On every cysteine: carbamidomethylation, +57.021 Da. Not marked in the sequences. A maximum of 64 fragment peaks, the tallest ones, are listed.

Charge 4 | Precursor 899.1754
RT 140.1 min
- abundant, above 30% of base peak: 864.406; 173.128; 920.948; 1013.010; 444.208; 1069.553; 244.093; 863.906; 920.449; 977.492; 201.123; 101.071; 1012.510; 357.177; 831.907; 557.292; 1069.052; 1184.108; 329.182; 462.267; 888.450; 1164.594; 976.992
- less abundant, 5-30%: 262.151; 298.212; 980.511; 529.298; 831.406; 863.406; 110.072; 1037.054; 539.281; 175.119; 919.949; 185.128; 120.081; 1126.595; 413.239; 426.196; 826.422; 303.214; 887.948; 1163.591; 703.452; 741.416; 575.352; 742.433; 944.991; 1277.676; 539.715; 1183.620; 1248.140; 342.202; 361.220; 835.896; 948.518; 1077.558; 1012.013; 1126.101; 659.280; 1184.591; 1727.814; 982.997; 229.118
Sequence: HPDEAFDHEVSAFFPANLDFLCLQEVFDKR
Conf.: 60%
Alternatives: nothing close
Precursor neutral mass: 3592.672 Da
Ions assigned:
m/z 101.07: imm. Q
m/z 110.07: imm. H
m/z 120.08: imm. F
m/z 175.12: y(1)
m/z 303.21: y(2)
m/z 539.72: b(9)++
m/z 659.28: b(12)-H2O++
m/z 983.00: y(16)++
Looks chimeric with: SLQDIIAILGM(ox)DELSEEDKLTVSR, 3+, precursor 897.80. Ions: b(2) 201.12, y(2) 262.15, b(3) 329.18, y(3) 361.22, b(4) 444.21, y(4) 462.27, b(5) 557.29, y(5) 575.35, b(7) 741.42, y(10) 1163.59

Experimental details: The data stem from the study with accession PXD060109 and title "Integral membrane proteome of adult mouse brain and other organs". Sample from Mus musculus. Proteins were digested with trypsin.